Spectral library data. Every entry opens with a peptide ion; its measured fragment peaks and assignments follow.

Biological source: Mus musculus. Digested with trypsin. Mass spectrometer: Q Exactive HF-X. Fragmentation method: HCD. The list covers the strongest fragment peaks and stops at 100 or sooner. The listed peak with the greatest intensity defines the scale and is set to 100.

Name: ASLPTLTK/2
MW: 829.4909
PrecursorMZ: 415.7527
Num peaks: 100
60.0450 1 immonium S
63.7798 1
70.0625 1
70.0657 12 immonium P
72.0813 24
73.0473 8
74.0604 3 immonium T
75.0207 1
83.0607 2
84.0448 6
84.0813 14 immonium K-NH3
86.0968 100 immonium L/I
89.0711 2
91.0578 19
102.0554 7
108.5535 1
110.0712 4
113.0714 2
115.0869 2
120.0808 36
129.1021 21 y1-H2O
130.0657 2
130.0862 12 y1-NH3
131.0813 6 a2
136.0754 5
141.0654 2 b2-H2O
147.1126 19 y1
155.0814 2
157.1332 3
158.0918 2
159.0765 8 b2
159.0890 2
169.0955 1
171.1122 2
173.1278 5
175.1184 5
181.0964 3
185.1467 2
185.1645 30
186.1248 1
187.0704 2
187.1428 2
191.1132 1
197.1278 2
199.1076 4
200.1395 2
201.1226 4
202.1077 4
204.1339 2
213.1589 5
215.1382 5
216.0981 2
216.1222 2
216.6924 10
218.1492 4
226.0806 3
239.1519 1
242.1849 2
244.1637 2 a3
248.1600 4 y2
249.1231 3
254.1506 7 b3-H2O
258.1071 5
258.1402 2
259.1296 2
260.1237 2
260.1956 8
280.1749 9 y5++
286.1537 8
288.2022 6
294.1797 4 int. LPT-H2O
294.6658 6
300.1530 2
312.1914 3 int. LPT
326.9652 4
331.1956 2
331.2358 2
336.7168 2 y6++
343.1973 1
344.9756 48
359.1921 2
361.2438 4 y3
371.1871 2
395.2281 2
397.1883 2
399.0077 2
402.2321 2
409.6244 2
413.2370 2 int. PTLT
446.2546 2
450.2811 2
462.2909 3 y4
501.7988 3
517.2561 5
541.3254 2
559.3438 19 y5
566.8198 2
597.3426 2
618.3813 11
672.4260 2 y6
Confidence: 99%

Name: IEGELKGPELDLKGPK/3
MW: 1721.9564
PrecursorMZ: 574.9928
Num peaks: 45
120.0810 15
120.1350 8
128.8362 8
129.1022 100 y1-H2O
130.0859 8 y1-NH3
136.0757 16
143.1181 9
147.1127 22 y1
169.1323 16
175.1187 12
187.0717 15 int. EG
197.1280 14
215.1385 72 a2
242.1857 16 int. LK
243.1342 37 b2
244.0664 8
244.1650 8 y2
265.1573 11
287.2101 14
300.1560 11 b3
301.1863 28 y3
311.1677 8
316.1120 11 int. EGE
339.7397 8
409.6981 16
409.7541 9
485.2736 9
529.3059 12
542.3605 15 y5
591.3449 26 y11++
639.3886 10 y6-H2O
647.8839 22 y12++
657.3912 16 y6
740.9247 75 y14++
741.4148 34
753.4211 12
796.4333 22 y15-H2O++
805.4443 71 y15++
822.4656 12
823.4714 17
891.8719 11
951.4759 10
996.5681 33 y9
1053.5903 88 y10
1181.6715 11 y11
Confidence: 99%

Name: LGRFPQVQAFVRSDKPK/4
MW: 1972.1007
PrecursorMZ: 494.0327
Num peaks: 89
136.0756 48
147.1120 46 y1
157.1331 22
175.1189 12
183.1487 37
185.0549 31
185.1282 41
199.1807 25
203.0659 10
211.1427 14
217.4544 77
218.1499 53
226.1177 12
226.1552 18 y2-H2O
227.1767 16
228.1348 12
244.1650 40 y2
259.1534 12
272.1733 22
286.1711 14 b5++
292.5413 12
294.6850 12
299.1404 19
350.1993 20 b6++
372.2604 13 y3
402.2477 17
403.5299 20
404.2163 23
409.8438 11
418.2057 100
444.7233 12
445.2474 78
453.7161 11
463.1899 16
469.6927 13
472.9425 13
474.2804 31 b4
501.3117 36
515.5900 27
515.9240 32
516.2667 14
517.2992 22
518.2301 24
524.2998 34 y9++
543.6353 12
547.2631 13
548.6155 29
548.9624 38
549.3038 35
569.2687 14
571.8004 22
575.7493 14
578.2740 20
579.3166 15 y10-H2O++
579.8182 24 y10-NH3++
586.3105 24
588.3317 39 y10++
595.1330 13
603.3290 17
604.7941 14
614.3959 26
615.0029 26
615.6735 21
616.3610 16
620.6738 15 y16+++
621.0109 36
626.8008 17
628.3358 34
628.8499 14 y11-H2O++
637.8619 20 y11++
668.3449 12
676.3306 14
684.8800 13
699.3958 50 b6
700.3882 26 b12++
713.3868 13 y6-NH3
715.4446 14
727.3952 15
770.4786 15
771.4817 19
776.4468 43
792.4258 23 b14-H2O++
800.9191 18
802.4769 86
873.5043 20
889.4968 17
1031.5305 15
1085.8507 11
2022.4092 13
Confidence: 99%